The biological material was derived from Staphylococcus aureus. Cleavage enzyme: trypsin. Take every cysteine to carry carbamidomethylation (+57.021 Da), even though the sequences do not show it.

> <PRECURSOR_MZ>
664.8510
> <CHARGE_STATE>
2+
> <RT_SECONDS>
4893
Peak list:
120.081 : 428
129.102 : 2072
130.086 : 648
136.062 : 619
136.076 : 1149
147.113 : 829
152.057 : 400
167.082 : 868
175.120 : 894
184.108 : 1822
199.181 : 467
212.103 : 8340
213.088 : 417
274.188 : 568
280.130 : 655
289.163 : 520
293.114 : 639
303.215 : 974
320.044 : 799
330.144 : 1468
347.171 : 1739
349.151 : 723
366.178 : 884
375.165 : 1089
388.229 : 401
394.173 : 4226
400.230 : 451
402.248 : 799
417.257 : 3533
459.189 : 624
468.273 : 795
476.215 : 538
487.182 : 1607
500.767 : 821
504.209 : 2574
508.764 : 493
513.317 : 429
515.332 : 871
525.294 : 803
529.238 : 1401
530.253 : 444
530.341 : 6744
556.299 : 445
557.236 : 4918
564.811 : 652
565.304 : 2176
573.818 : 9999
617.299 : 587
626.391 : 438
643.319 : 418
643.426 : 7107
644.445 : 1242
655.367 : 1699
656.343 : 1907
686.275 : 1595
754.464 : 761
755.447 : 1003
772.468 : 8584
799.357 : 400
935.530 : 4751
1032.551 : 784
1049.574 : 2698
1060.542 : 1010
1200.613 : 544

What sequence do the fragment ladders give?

Precursor record: m/z 664.8510 | charge 2+ | neutral mass 1327.687 Da.

y series from the C-terminal end, starting value H2O + H+ (19.018):
y1 147.113: +128.095 = K
y2 303.215: +156.102 = R
y3 417.257: +114.042 = N
y4 530.341: +113.084 = L/I
y5 643.426: +113.085 = L/I
y6 772.468: +129.042 = E
y7 935.530: +163.062 = Y
y8 1049.574: +114.044 = N
Gap between the last y ion and the whole peptide (MH+): 279.12 = a gap of unknown composition

b ions, from the N-terminus, starting at a proton (1.007):
b? 280.130: +279.123 = a gap of unknown composition
b? 394.173: +114.043 = N
b? 557.236: +163.063 = Y
b? 686.275: +129.039 = E
b? 799.357: +113.082 = L/I

What the steps support is [279.123 Da]NYELLNRK; they leave the rest open. Each L may be isoleucine.

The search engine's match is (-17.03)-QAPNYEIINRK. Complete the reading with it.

279.123 Da is (-17.03)-QAP, whose residues add up to 279.122.
The peptide's calculated mass is 1327.688 Da.

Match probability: 99%
Assigned peaks:
129.10: y(1)-18
130.09: y(1)-17
136.08: immonium Y
147.11: y(1)
184.11: PN-28 internal
212.10: PN internal
280.13: b(3)
293.11: YE internal
303.22: y(2)
366.18: a(4)
375.17: PNY internal
394.17: b(4)
400.23: y(3)-17
417.26: y(3)
468.27: y(7)^2+
504.21: PNYE internal
513.32: y(4)-17
525.29: y(8)^2+
529.24: a(5)
530.34: y(4)
557.24: b(5)
564.81: y(9)-18^2+
565.30: y(9)-17^2+
573.82: y(9)^2+
643.43: y(5)
656.34: precursor-17^2+
686.28: b(6)
754.46: y(6)-18
755.45: y(6)-17
772.47: y(6)
799.36: b(7)
935.53: y(7)
1032.55: y(8)-17
1049.57: y(8)